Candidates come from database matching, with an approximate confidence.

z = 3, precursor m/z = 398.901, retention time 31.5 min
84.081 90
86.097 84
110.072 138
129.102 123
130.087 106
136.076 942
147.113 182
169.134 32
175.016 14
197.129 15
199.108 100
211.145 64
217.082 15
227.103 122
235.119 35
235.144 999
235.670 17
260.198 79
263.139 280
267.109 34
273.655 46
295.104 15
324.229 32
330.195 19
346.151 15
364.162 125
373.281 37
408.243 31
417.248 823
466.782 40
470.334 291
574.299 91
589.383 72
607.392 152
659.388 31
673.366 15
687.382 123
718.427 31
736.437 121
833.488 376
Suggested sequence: VYVPEHPLIK
ID confidence: 99%
Molecular formula: C58H91N13O14
Theoretical neutral mass: 1193.6808 Da
Share of listed intensity explained: 96%
Backbone bonds with an ion: 8 of 9
Protein: Uracil phosphoribosyltransferase (upp, P72753)
Protein positions: 7-16
Organism: Synechocystis sp.
Measured neutral mass: 1193.681 Da
Order taken from the database: V1-Y2
Assigned peaks: 84.081: immonium K-NH3; 86.097: immonium L/I; 110.072: immonium H; 129.102: y1-H2O; 130.087: y1-NH3; 136.076: immonium Y; 147.113: y1; 169.134: internal-VP-CO; 197.129: internal-VP; 199.108: internal-PE-CO; 211.145: internal-PL; 227.103: internal-PE; 235.119: internal-HP; 235.144: a2; 235.670: y4 2+; 260.198: y2; 263.139: b2; 267.109: internal-EH; 324.229: internal-PLI; 346.151: internal-PEH-H2O; 364.162: internal-PEH; 373.281: y3; 408.243: y7-H2O 2+; 417.248: y7 2+; 466.782: y8 2+; 470.334: y4; 574.299: internal-PEHPL; 607.392: y5; 687.382: internal-PEHPLI; 718.427: y6-H2O; 736.437: y6; 833.488: y7

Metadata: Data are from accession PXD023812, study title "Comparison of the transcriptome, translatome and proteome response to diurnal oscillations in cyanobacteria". The sample under study is from Synechocystis sp. PCC 6803 substr. GT-I. Sample details: strain: PCC 6803 substrain GT-I; material: cells; medium: BG-11; setting: turbidostat photobioreactor, artificial day-night light regime, 7% CO2. Enzyme: trypsin. Instrument and fragmentation method: Q Exactive HF, HCD.